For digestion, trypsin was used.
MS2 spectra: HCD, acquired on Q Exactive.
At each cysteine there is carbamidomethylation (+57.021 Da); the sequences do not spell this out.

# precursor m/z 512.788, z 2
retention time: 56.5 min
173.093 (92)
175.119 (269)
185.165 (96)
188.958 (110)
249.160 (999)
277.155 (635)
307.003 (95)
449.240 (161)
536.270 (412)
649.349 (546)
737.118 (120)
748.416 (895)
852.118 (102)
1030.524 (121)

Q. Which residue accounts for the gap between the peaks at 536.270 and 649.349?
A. Peak-to-peak difference 113.079; matches leucine or isoleucine (L/I), residue mass 113.084.

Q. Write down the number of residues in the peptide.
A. 9 residues in total.

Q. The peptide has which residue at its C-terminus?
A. Lysine [K].

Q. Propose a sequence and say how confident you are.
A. YLVLSTSNK
ID confidence: 98%

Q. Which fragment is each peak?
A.
249.160 a2
748.416 y7
277.155 b2
649.349 y6
536.270 y5
449.240 y4

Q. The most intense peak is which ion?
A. The peak at m/z 249.160 belongs to a2, i.e. the first 2 residues (YL), charge 1+, minus CO.

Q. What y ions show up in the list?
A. y4, y5, y6 and y7.

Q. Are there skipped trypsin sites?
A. None were missed.

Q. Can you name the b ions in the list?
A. b2.